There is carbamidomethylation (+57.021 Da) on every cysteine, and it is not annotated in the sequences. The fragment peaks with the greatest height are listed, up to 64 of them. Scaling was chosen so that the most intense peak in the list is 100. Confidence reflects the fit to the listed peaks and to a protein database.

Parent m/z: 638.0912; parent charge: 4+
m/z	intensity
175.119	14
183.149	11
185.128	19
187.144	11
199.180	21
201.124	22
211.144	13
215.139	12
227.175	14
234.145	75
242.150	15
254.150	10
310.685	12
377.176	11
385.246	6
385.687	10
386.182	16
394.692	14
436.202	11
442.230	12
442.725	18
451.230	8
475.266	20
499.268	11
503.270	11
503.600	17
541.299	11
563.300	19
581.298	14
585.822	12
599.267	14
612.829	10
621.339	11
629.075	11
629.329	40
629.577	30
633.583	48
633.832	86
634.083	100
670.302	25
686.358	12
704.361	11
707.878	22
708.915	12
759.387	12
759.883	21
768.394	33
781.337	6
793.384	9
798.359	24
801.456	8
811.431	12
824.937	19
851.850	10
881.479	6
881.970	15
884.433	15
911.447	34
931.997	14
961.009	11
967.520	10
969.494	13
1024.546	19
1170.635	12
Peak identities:
internal-TL-CO 187.144
internal-LL-CO 199.180
internal-TL 215.139
internal-LL 227.175
y2 234.145
internal-LQ 242.150
internal-GTLL 385.246
b7-H2O^2+ 385.687
b7-NH3^2+ 386.182
b7^2+ 394.692
y4 436.202
b8-H2O^2+ 442.230
b8-NH3^2+ 442.725
b8^2+ 451.230
b9-NH3^2+ 499.268
y10^2+ 581.298
y5 599.267
b11-NH3^2+ 612.829
b11^2+ 621.339
precursor-H2O^4+ 633.583
precursor-NH3^4+ 633.832
precursor-NH3^4+ isotope 634.083
y6 670.302
y18^3+ 686.358
y12^2+ 704.361
y13-H2O^2+ 759.387
y13-NH3^2+ 759.883
y13^2+ 768.394
y7-NH3 781.337
y7 798.359
b14-NH3^2+ 811.431
y14^2+ 824.937
y15^2+ 881.479
b8-NH3 884.433
y8 911.447
y16^2+ 931.997
b17-NH3^2+ 967.520
Candidate: QNHIHGTLLQVFHLLQAYSDSK
Confidence in the match: high, 99%
Formula: C115H177N33O33 | Theoretical neutral mass: 2548.3187 Da | Matched intensity: 66% | Protein: tRNA (32-2'-O)-methyltransferase regulator THADA (THADA, Q6YHU6) | Location: 1400-1421 | Organism: Homo sapiens

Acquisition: Sample source (organism): Homo sapiens. Conditions of this sample: material: glioblastoma cell line cells. How were the ions fragmented? By HCD.